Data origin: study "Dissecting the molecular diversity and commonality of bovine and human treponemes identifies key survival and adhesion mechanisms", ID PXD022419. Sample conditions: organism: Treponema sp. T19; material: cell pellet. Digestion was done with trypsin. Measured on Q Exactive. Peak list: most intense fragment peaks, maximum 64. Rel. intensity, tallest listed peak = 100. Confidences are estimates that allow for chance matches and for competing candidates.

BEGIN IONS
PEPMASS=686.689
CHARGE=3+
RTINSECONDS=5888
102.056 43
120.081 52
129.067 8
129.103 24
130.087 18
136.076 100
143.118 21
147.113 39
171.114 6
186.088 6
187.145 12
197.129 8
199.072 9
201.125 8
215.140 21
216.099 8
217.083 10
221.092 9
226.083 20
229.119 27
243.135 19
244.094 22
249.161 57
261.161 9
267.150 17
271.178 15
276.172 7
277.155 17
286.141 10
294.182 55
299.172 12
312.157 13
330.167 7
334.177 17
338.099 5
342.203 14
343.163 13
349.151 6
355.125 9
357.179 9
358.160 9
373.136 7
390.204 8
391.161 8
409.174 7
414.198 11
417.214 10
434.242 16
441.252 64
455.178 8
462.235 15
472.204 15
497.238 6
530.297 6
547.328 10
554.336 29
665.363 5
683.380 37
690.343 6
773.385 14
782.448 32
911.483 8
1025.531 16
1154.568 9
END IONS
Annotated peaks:
- y1 +K, 147.113
- y2 +F, 294.182
- y3 +F, 441.252
- y4 +I, 554.336
- y5 +E, 683.380
- y6 +V, 782.448
- y7 +E, 911.483
- y8 +N, 1025.531
- y9 +E, 1154.568
- b2 +LY, 277.155
- b3 +G, 334.177
- b5 +AG, 462.235
- b7 +ID, 690.343
- y1-H2O, 129.103
- y1-NH3, 130.087
- y2-H2O, 276.172
- y5-H2O, 665.363
- b8-H2O, 773.385
- a2, 249.161
- a5, 434.242
- int. GA, 129.067
- int. GI-CO, 143.118
- int. GI, 171.114
- int. GAG, 186.088
- int. TL-CO, 187.145
- int. TL-H2O, 197.129
- int. DT-H2O, 199.072
- int. ID-CO, 201.125
- int. TL, 215.140
- int. EN-CO, 216.099
- int. DT, 217.083
- int. YG, 221.092
- int. EN-H2O, 226.083
- int. ID, 229.119
- int. LE, 243.135
- int. EN, 244.094
- int. IF, 261.161
- int. GID, 286.141
- int. GAGI, 299.172
- int. IDT-H2O, 312.157
- int. IDT, 330.167
- int. VEI, 342.203
- int. NEV, 343.163
- int. YGAG, 349.151
- int. ENE-H2O, 355.125
- int. LEN, 357.179
- int. EVE, 358.160
- int. ENE, 373.136
- int. EIF, 390.204
- int. ENEV, 472.204
- imm(E), 102.056
- imm(F), 120.081
- imm(Y), 136.076
Top hit: LYGAGIDTLENEVEIFFK [99%]
Molecular formula: C96H144N20O30
Monoisotopic mass: 2057.0357 Da
Intensity explained: 91%
Backbone bonds with an ion: 13 of 17
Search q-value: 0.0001
Protein match: D-lactate dehydrogenase (HMPREF9195_01426, A0AA87NM46)
Protein positions: 253-270
Neutral mass: 2057.045 Da